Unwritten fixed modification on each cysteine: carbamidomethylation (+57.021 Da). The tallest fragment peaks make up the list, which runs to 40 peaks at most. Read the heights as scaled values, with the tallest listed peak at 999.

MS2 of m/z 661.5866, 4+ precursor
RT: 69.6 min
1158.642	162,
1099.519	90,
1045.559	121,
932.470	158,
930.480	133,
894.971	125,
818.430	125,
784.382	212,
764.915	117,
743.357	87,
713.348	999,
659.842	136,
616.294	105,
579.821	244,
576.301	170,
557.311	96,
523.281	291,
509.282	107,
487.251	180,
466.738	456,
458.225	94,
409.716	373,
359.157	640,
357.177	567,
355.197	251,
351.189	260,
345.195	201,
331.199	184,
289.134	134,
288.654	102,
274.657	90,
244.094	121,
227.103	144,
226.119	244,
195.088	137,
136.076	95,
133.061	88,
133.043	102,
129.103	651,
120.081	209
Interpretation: GHRPQLENLLCKVNEAAPEKPQD, 0.99
Modified residues: only the fixed ones | Elemental formula: C112H183N35O37S | Mass error: -2.3 ppm | Backbone bonds with an ion: 15 of 22 | Cleavage: one end was not made by the enzyme
Annotation: 133.043 Imm-C(cam), 195.088 b2, 226.119 int(PQ), 227.103 int(PE), 244.094 y2-H2O, 288.654 b5++, 289.134 int(CK), 345.195 b6++, 351.189 b3, 355.197 int(PEK), 357.177 y6++, 359.157 y3, 409.716 b7++, 458.225 b8-NH3++, 466.738 b8++, 487.251 y4, 523.281 b9++, 576.301 b5, 579.821 b10++, 616.294 y5, 659.842 b11++, 713.348 y6, 743.357 y13++, 764.915 b13-NH3++, 784.382 y7, 818.430 b7, 894.971 b15++, 930.480 b16++, 932.470 b8, 1045.559 b9, 1158.642 b10

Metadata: Proteolysis: Asp-N. Run on Orbitrap Exploris 480, fragmented with HCD.